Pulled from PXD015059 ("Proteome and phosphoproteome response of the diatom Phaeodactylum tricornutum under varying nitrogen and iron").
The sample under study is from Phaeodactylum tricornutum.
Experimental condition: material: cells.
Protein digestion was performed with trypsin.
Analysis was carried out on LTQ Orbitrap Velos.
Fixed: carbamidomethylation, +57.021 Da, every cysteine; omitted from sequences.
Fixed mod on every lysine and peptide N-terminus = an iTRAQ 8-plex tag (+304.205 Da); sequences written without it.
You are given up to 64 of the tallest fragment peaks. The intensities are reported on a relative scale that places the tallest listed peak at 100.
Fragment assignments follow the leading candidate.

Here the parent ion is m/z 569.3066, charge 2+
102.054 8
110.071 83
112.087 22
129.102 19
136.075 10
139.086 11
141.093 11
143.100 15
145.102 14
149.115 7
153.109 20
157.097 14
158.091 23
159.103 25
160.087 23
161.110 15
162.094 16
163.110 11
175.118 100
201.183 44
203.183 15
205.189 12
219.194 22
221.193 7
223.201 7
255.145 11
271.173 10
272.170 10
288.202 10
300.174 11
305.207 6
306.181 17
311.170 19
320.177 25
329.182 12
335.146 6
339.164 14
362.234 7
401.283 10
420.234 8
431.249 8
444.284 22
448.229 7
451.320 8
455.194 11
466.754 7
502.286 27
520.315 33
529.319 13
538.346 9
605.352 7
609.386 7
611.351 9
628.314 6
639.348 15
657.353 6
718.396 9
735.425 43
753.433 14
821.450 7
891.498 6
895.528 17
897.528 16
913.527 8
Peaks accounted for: 175.118: y1, 288.202: y2, 401.283: y3, 538.346: y4, 609.386: y5, 362.234: b1, 158.091: y1-NH3, 271.173: y2-NH3, 431.249: b2-H3PO4, 502.286: b3-H3PO4, 639.348: b4-H3PO4, 320.177: b4-H3PO4^2, 520.315: precursor-H3PO4^2, 110.071: imm H, 112.087: imm R-NH3
Putative IDs:
- GS(ph)AHLIR (0.99)
Formula: C39[13C]7H81N15[15N]O15P; Calculated monoisotopic mass: 1136.6010 Da; Precursor mass error: -2.1 ppm; Explained intensity: 37%; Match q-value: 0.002; Protein match: Uncharacterized protein (PTTT1_LOCUS47399, A0A8J9SF99); Protein positions: 204-210; Taxon: Phaeodactylum tricornutum; Order taken from the database: none